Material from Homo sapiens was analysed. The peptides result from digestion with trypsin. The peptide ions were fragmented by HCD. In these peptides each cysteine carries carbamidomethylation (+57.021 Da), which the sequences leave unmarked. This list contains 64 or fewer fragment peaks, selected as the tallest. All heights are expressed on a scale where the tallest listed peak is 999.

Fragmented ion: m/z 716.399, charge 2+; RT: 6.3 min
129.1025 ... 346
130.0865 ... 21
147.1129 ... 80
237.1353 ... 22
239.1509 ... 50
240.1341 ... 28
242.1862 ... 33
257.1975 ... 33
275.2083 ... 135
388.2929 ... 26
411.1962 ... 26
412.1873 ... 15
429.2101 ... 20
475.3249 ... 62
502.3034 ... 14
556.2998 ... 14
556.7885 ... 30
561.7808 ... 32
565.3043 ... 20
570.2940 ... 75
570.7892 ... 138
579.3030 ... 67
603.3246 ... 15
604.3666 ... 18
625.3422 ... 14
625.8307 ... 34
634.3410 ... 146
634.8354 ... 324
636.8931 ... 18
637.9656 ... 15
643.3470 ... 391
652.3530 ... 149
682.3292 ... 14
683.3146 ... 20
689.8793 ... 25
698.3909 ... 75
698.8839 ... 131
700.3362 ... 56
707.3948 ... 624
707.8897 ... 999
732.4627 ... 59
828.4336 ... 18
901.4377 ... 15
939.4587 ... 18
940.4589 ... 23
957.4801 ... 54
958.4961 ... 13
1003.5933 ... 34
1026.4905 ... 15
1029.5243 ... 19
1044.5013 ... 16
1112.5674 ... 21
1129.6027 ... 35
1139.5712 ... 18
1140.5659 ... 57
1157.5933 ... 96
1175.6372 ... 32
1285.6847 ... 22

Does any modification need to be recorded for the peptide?
None to report.

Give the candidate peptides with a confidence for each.
  QKGDRDKESLKK | 99%

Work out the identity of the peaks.
| m/z | ion |
|---|---|
| 129.1025 | y1-H2O |
| 130.0865 | y1-NH3 |
| 147.1129 | y1 |
| 239.1509 | b2-H2O |
| 240.1341 | b2-NH3 |
| 242.1862 | int. LK |
| 257.1975 | y2-H2O |
| 275.2083 | y2 |
| 388.2929 | y3 |
| 411.1962 | b4-H2O |
| 412.1873 | b4-NH3 |
| 429.2101 | b4 |
| 475.3249 | y4 |
| 502.3034 | y8++ |
| 570.2940 | b10-H2O++ |
| 570.7892 | b10-NH3++ |
| 579.3030 | b10++ |
| 604.3666 | y5 |
| 634.3410 | b11-H2O++ |
| 634.8354 | b11-NH3++ |
| 643.3470 | b11++ |
| 682.3292 | b6-H2O |
| 683.3146 | b6-NH3 |
| 700.3362 | b6 |
| 707.3948 | precursor-H2O++ |
| 707.8897 | precursor-NH3++ |
| 732.4627 | y6 |
| 828.4336 | b7 |
| 939.4587 | b8-H2O |
| 940.4589 | b8-NH3 |
| 957.4801 | b8 |
| 1003.5933 | y8 |
| 1026.4905 | b9-H2O |
| 1044.5013 | b9 |
| 1129.6027 | a10 |
| 1139.5712 | b10-H2O |
| 1140.5659 | b10-NH3 |
| 1157.5933 | b10 |
| 1175.6372 | y10 |
| 1285.6847 | b11 |